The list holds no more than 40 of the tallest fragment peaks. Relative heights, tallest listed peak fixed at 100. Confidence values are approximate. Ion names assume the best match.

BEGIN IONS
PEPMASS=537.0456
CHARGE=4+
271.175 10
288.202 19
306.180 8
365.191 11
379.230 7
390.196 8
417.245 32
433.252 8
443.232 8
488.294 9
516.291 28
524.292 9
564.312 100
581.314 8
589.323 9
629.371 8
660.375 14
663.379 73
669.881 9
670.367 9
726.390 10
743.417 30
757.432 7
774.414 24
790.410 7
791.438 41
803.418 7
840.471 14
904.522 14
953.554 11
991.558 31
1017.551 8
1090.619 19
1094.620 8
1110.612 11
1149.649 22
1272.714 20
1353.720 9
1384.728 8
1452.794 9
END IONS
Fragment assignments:
288.202 y2
417.245 y3
564.312 y4
663.379 y5
791.438 y6
904.522 y7
991.558 y8
669.881 y11^2
1452.794 y12
443.232 b4
1017.551 b9
271.175 y2-NH3
774.414 y6-NH3
1110.612 y9-H2O
379.230 b4-CH4SO
516.291 b5-CH4SO
629.371 b6-CH4SO
743.417 b7-CH4SO
840.471 b8-CH4SO
953.554 b9-CH4SO
1090.619 b10-CH4SO
365.191 internal HLN
433.252 internal PVVH
Peptide: M[Oxidation]PVVHLNPLHSLQVFEIR (99%)
Mods: oxidation on M1; Molecular formula: C98H157N27O25S; Precursor error: -1.5 ppm; Explained intensity: 75%; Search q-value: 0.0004; Protein match: N-acetyllactosaminide alpha-1,3-galactosyltransferase (Ggta1, P23336); Position in protein: 199-216; Protein's organism: Mus musculus; Order not shown by the fragments: M1-V4, H5-L6, P8-L9, I17-R18

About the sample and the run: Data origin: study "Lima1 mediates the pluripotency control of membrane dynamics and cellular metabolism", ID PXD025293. In terms of species, the sample is from Mus musculus. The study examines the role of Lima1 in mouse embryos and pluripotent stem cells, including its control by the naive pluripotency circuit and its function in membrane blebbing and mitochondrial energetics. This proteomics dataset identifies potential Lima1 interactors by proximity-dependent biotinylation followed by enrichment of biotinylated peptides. Digestion enzyme: trypsin. What were the spectra measured on? timsTOF Pro. Charge deconvolution was applied to those fragments whose charge was readable.